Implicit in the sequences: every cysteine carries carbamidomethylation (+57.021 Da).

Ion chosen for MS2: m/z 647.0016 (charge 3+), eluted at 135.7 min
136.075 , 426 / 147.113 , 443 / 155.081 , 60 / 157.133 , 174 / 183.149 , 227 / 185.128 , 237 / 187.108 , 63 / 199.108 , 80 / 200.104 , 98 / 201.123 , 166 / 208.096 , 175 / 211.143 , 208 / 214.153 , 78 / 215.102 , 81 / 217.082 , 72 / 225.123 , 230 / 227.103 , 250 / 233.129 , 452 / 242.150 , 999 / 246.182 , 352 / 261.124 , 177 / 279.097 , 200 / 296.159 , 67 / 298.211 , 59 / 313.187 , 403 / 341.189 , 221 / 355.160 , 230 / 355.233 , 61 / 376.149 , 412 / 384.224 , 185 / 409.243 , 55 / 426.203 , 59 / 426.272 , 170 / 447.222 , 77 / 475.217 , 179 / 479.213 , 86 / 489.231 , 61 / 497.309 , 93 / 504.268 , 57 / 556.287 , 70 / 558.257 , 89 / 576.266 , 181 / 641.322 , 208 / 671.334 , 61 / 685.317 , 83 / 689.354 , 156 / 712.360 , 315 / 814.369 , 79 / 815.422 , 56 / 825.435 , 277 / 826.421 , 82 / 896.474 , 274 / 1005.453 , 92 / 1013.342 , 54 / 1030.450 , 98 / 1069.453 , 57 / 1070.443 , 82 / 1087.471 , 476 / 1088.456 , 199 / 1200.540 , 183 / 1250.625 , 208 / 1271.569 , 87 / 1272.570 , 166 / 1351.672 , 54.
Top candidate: LQLALQALGSEEETNHGK via the M+1 peak
Reliability: 85%
Modified residues: none
Elemental formula: C82H136N24O30
Explained intensity: 38%
Bond coverage: 12 of 17
Annotation: 242.150 b2, 1087.471 y10, 147.113 y1, 313.187 internal QLA, 225.123 b2-NH3, 341.189 y3, 384.224 internal ALQA, 1200.540 y11, 426.272 b4, 1272.570 y12+i, 1030.450 y9, 1271.569 y12, 685.317 y6, 1070.443 y10-NH3, 814.369 y7, 214.153 a2, 556.287 y5, 187.108 y2-NH3, 355.233 b3, 298.211 internal LAL, 1069.453 y10-H2O, 409.243 b4-NH3

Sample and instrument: The biological source of the sample is Homo sapiens. Recorded for this sample: material: cell line; strain: OVKATE. Proteins were cut into peptides with trypsin. Fragment ions were generated by HCD.